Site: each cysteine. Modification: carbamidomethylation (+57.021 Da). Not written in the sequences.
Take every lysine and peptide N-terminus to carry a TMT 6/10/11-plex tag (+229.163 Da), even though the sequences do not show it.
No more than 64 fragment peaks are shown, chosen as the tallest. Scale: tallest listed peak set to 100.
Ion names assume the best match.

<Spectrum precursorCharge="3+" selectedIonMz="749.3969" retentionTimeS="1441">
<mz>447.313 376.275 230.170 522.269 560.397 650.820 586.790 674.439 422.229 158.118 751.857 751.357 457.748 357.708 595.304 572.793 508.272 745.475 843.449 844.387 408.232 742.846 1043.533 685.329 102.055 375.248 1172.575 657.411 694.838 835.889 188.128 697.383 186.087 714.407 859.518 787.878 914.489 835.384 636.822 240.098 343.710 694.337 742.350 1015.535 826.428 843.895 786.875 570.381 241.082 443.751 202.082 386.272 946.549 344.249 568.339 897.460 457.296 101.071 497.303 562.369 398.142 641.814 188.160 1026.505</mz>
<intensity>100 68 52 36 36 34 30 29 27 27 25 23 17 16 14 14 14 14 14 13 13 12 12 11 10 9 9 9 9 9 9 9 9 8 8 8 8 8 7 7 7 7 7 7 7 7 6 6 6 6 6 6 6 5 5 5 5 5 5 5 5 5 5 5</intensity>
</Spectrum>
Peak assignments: y1 +K at 376.275, y2 +A at 447.313, y3 +L at 560.397, y4 +N at 674.439, y5 +A at 745.475, y6 +N at 859.518, y7 +S at 946.549, b1 +R at 386.272, b4 +QAE at 714.407, b4^2 at 357.708, b5 +E at 843.449, b5^2 at 422.229, b6 +A at 914.489, b6^2 at 457.748, b7 +E at 1043.533, b7^2 at 522.269, b8 +E at 1172.575, b8^2 at 586.790, b9^2 +Q at 650.820, b10^2 +S at 694.337, b11^2 +N at 751.357, b12^2 +A at 786.875, b13^2 +N at 843.895, y4-NH3 at 657.411, b2-NH3 at 497.303, b3-NH3 at 568.339, b4-NH3 at 697.383, b5-NH3 at 826.428, b6-NH3 at 897.460, b7-NH3 at 1026.505, b9-H2O^2 at 641.814, b10-H2O^2 at 685.329, b11-H2O^2 at 742.350, b11-NH3^2 at 742.846, b13-NH3^2 at 835.384, a7 at 1015.535, int(NA) at 186.087, int(SN) at 202.082, imm(Q) at 101.071, imm(E) at 102.055, tag ion at 230.170, b10^2 iso1 at 694.838, b11^2 iso1 at 751.857, b13-NH3^2 iso1 at 835.889
Rank 1: RQAEEAEEQSNANLAK (almost certain, 99%)
Modifications: only the fixed ones | Monoisotopic mass: 2245.1704 Da | Share of listed intensity explained: 80% | Bonds covered: 13 of 15 | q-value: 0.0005 | From protein: Myosin-8 (Myh8, P13542) | Protein's organism: Mus musculus | Measured neutral mass: 2245.169 Da | Stretches of unproven order: Q2-E4

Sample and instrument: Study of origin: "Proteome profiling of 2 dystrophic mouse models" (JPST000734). Material from Mus musculus was analysed. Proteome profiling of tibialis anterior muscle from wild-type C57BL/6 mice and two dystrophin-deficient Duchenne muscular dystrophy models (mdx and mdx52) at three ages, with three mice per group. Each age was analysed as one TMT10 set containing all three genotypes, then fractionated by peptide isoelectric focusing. The digestion used trypsin. Fragmentation by HCD; spectra measured on Q Exactive.